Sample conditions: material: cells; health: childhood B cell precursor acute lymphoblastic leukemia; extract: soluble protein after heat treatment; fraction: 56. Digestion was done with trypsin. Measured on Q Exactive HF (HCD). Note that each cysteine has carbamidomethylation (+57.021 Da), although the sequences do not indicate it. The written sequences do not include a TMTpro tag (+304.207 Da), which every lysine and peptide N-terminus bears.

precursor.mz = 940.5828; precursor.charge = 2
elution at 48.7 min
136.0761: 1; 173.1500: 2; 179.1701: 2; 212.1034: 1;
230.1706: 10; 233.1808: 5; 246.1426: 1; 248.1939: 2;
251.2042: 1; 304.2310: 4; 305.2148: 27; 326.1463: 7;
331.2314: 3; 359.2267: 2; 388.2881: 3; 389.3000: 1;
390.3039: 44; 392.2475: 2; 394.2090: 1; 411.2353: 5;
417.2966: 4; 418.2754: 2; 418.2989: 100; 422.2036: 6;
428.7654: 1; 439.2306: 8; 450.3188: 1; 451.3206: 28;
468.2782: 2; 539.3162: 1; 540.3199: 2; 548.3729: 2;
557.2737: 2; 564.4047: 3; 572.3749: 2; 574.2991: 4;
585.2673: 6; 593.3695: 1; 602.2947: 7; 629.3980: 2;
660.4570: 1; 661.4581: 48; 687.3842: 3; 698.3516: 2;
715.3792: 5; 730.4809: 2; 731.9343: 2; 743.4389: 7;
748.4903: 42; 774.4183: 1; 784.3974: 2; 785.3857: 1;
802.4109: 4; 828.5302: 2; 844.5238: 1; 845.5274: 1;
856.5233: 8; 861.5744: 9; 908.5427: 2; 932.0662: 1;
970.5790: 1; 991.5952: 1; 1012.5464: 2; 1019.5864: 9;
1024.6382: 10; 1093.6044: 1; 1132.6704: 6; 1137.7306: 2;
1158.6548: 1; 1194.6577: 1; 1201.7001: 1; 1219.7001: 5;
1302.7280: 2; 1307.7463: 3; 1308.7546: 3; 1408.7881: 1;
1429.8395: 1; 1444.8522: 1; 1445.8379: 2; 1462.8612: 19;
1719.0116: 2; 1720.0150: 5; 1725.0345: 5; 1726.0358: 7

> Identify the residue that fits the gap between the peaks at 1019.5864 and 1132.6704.
The gap comes to 113.0840. The residue that fits is leucine or isoleucine (L/I), residue mass 113.0841.

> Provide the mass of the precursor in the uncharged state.
With 1.00728 as the proton mass, (m/z − 1.00728) × 2 = 1879.151 Da.

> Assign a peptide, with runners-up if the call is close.
IPGGNIYISPLK [confident, 99%]

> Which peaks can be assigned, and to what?
- y_1, 451.32
- y_2, 564.40
- y_3, 661.46
- y_4, 748.49
- y_5, 861.57
- y_6, 1024.64
- y_7, 1137.73
- y_11, 1462.86
- y_11 2+, 731.93
- b_1, 418.30
- b_3, 572.37
- b_4, 629.40
- b_5, 743.44
- b_6, 856.52
- b_7, 1019.59
- b_8, 1132.67
- b_9, 1219.70
- b_11, 1429.84
- y_4-H2O, 730.48
- y_11-H2O, 1444.85
- y_11-NH3, 1445.84
- b_9-H2O, 1201.70
- a_1, 390.30
- a_6, 828.53
- a_7, 991.60
- precursor-NH3 2+, 932.07
- internal PGG, 212.10
- internal PGGN, 326.15
- internal PGGNI, 439.23
- internal PGGNIY, 602.29
- immonium Y, 136.08
- tag ion, 305.21

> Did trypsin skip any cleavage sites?
The peptide contains none.